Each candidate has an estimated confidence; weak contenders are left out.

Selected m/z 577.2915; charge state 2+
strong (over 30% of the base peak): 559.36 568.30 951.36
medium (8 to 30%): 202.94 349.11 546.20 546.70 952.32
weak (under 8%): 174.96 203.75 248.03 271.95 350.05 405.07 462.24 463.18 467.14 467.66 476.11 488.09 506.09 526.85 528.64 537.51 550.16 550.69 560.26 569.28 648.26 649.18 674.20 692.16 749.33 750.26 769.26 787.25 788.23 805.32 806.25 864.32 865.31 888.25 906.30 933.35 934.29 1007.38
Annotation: 248.03 is y2+ | 349.11 is y3+ | 462.24 is y4+ | 648.26 is y5+ | 749.33 is y6+ | 864.32 is y7+ | 951.36 is y8+ | 526.85 is y9++ | 202.94 is b2+ | 405.07 is b4+ | 506.09 is b5+ | 692.16 is b6+ | 805.32 is b7+ | 906.30 is b8+ | 1007.38 is b9+ | 933.35 is y8-H2O+ | 467.14 is y8-H2O++ | 488.09 is b5-H2O+ | 674.20 is b6-H2O+ | 787.25 is b7-H2O+ | 174.96 is a2+ | 568.30 is p-H2O++ | 350.05 is y3+ isotope | 463.18 is y4+ isotope | 649.18 is y5+ isotope | 750.26 is y6+ isotope | 788.23 is b7-H2O+ isotope | 806.25 is b7+ isotope | 865.31 is y7+ isotope | 952.32 is y8+ isotope
Shortlist: {"TTSDTWITTK": 0.99}
Chemical formula: C50H80N12O19; Intensity explained: 66%; Bonds covered: 9 of 9; Cleavage: one end was not made by the enzyme; Order taken from the database: none

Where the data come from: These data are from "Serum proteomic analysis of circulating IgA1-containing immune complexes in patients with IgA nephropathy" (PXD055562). Sample details: organism: Homo sapiens; material: blood serum; extract: polymeric IgA1 fraction. The proteins had been digested by trypsin. Instrument of acquisition: LTQ Orbitrap Velos. Low-resolution MS/MS; allow 0.5 m/z on fragment masses.